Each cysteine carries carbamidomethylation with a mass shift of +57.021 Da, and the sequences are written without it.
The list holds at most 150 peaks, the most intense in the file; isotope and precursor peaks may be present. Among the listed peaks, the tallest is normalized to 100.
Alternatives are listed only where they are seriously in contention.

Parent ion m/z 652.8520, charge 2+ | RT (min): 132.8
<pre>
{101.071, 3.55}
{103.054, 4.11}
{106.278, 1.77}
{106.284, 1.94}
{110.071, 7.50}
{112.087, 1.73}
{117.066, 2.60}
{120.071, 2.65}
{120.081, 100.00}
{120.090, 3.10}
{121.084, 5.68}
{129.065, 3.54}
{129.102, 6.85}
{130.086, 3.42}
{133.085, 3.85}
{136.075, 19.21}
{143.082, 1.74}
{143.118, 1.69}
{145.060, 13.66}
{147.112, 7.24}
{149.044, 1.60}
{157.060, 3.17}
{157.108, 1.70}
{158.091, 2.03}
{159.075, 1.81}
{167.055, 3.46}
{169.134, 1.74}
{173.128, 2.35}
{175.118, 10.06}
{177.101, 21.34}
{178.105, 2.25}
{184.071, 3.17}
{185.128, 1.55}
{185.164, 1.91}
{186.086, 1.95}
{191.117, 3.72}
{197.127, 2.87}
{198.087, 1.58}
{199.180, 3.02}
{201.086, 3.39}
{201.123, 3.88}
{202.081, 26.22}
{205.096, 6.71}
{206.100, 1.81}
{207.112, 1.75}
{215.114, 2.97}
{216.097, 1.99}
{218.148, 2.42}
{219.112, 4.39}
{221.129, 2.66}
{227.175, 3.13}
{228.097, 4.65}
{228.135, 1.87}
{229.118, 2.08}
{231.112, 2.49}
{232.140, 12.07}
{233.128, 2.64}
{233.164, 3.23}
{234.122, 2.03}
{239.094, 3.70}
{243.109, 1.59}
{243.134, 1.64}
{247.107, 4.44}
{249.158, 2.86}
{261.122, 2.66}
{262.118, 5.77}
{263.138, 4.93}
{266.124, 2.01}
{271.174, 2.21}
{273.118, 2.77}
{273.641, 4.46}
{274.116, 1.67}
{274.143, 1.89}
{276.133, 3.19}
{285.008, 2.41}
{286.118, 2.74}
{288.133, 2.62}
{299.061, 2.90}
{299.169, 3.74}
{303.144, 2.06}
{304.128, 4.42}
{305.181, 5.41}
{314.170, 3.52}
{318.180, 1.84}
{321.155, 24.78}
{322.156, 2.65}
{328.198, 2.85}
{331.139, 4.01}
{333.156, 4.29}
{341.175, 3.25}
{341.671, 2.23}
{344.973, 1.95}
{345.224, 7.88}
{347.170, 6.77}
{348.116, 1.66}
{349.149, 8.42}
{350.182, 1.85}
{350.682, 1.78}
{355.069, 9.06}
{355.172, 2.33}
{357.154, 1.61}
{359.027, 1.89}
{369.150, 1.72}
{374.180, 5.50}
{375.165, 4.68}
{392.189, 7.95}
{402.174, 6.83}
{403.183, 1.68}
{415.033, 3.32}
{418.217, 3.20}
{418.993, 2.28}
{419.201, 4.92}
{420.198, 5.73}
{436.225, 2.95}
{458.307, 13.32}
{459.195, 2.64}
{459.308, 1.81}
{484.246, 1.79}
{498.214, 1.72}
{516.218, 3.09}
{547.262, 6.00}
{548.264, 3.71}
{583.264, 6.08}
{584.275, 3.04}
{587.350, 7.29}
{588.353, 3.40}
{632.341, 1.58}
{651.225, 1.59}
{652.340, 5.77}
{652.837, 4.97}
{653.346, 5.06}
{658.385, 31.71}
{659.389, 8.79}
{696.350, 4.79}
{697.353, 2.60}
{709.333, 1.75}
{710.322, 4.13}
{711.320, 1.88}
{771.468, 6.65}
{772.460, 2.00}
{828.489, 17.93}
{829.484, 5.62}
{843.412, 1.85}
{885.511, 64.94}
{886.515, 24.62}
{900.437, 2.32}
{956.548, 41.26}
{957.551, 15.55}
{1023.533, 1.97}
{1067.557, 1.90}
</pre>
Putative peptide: SGGFAGGIAELLGR, almost certain
Modifications: none; Elemental formula: C57H93N17O18; Monoisotopic mass: 1303.6884 Da; Error: +0.8 ppm; Intensity explained: 64%; Specificity: one end was not made by the enzyme
Marked peaks: int(AG-CO) = 101.071, immonium R-NH3 = 112.087, a2 = 117.066, immonium F = 120.081, immonium F M+1 = 121.084, int(AG) = 129.065, b2 = 145.060, y1-H2O = 157.108, y1-NH3 = 158.091, y1 = 175.118, int(GF-CO) = 177.101, int(GF-CO) M+1 = 178.105, b3-H2O = 184.071, int(IA) = 185.128, int(AGG) = 186.086, int(FA-CO) = 191.117, int(LL-CO) = 199.180, int(AE) = 201.086, b3 = 202.081, int(GF) = 205.096, int(GF) M+1 = 206.100, y2-NH3 = 215.114, int(FA) = 219.112, int(LL) = 227.175, int(GGI) = 228.135, y2 = 232.140, int(EL) = 243.134, int(GGF) = 262.118, int(GFA) = 276.133, int(AGGI) = 299.169, int(IAE) = 314.170, a4 = 321.155, a4 M+1 = 322.156, y3-NH3 = 328.198, b4-H2O = 331.139, int(GGFA) = 333.156, y3 = 345.224, b4 = 349.149, b5-H2O = 402.174, y4 = 458.307, b6-H2O = 459.195, y4 M+1 = 459.308, b7-H2O = 516.218, y5 = 587.350, y5 M+1 = 588.353, y6 = 658.385, y6 M+1 = 659.389, y7 = 771.468, y8 = 828.489, y9 = 885.511, y9 M+1 = 886.515, y10 = 956.548, y10 M+1 = 957.551

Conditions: Digested with trypsin. Peptides were fragmented with HCD and the spectra were recorded on Q Exactive.